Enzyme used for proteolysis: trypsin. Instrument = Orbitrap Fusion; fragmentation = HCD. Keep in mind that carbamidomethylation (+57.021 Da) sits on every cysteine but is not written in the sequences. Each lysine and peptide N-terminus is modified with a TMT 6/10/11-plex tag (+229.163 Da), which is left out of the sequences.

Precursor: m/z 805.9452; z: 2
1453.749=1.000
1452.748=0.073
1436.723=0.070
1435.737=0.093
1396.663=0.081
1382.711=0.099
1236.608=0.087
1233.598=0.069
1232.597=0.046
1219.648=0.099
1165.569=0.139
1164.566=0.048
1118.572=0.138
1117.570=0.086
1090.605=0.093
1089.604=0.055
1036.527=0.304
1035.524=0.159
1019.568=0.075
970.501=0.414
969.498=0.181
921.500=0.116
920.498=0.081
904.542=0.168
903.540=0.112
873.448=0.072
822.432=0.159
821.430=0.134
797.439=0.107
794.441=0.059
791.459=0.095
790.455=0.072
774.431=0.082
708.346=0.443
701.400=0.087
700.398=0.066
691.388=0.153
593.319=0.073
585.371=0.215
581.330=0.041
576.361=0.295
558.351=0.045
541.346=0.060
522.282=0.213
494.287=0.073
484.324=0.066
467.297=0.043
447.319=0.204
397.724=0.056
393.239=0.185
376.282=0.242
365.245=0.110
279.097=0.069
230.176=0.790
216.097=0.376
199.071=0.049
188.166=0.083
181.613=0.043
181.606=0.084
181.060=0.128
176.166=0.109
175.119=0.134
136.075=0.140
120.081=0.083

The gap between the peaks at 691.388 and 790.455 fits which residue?
The observed gap, 99.067, agrees with the residue mass of valine (V), 99.068.

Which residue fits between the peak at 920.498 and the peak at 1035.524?
The residue mass of aspartate (D) is 115.027, which matches the gap of 115.026.

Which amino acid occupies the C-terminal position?
Lysine, K.

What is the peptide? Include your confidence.
YEADLVDEAK (confidence 0.99)

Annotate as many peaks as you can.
{"Imm-Y": 136.075, "a1": 365.245, "y1": 376.282, "b1": 393.239, "y2": 447.319, "a2": 494.287, "b2": 522.282, "y3-H2O": 558.351, "y3": 576.361, "b3": 593.319, "y4": 691.388, "b4": 708.346, "y5": 790.455, "p-NH3++": 797.439, "b5": 821.430, "y6": 903.540, "b6": 920.498, "b7": 1035.524, "y8": 1089.604, "b8": 1164.566}

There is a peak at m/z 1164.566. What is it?
m/z 1164.566 is labelled b8, which refers to the first 8 residues (YEADLVDE), charge 1+.

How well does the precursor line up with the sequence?
Calculation gives m/z 805.9375, hence an error of +9.5 ppm.

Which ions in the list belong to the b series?
b1, b2, b3, b4, b5, b6, b7 and b8.